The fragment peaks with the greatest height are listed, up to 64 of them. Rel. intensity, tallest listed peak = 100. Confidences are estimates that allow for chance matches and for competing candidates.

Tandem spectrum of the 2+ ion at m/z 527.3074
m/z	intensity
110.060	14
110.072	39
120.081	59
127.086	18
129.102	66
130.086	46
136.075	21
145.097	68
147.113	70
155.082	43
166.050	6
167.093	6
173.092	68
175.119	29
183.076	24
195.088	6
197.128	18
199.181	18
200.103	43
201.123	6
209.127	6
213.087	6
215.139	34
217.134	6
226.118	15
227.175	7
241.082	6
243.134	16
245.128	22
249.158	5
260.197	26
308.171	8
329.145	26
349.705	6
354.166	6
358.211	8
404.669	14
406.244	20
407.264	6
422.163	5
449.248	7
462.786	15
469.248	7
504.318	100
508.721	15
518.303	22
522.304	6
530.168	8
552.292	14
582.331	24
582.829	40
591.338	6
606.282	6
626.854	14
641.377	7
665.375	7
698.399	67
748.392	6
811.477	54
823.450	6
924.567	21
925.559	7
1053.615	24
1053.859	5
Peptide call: ELLGHPFLK (high, 99%)
Modified residues: none | Molecular formula: C51H80N12O12 | Precursor error: -1.5 ppm | Bond coverage: 8 of 8 | Taxon: Homo sapiens | Observed mass: 1052.600 Da | Residues the ladder does not order: none
Peak labels: y1 = 147.113, y2 = 260.197, y3 = 407.264, y4 = 504.318, y5 = 641.377, y6 = 698.399, y6 2+ = 349.705, y7 = 811.477, y7 2+ = 406.244, y8 = 924.567, y8 2+ = 462.786, b2 = 243.134, y1-H2O = 129.102, y1-NH3 = 130.086, a2 = 215.139, precursor-H2O 2+ = 518.303, precursor = 1053.615, internal-GH-CO = 167.093, internal-GH = 195.088, internal-LL-CO = 199.181, internal-PF-CO = 217.134, internal-LL = 227.175, internal-PF = 245.128, internal-LGH = 308.171, internal-PFL = 358.211, immonium H = 110.072, immonium F = 120.081

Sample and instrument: The sample analysed here came from Homo sapiens. Precursors were fragmented using HCD.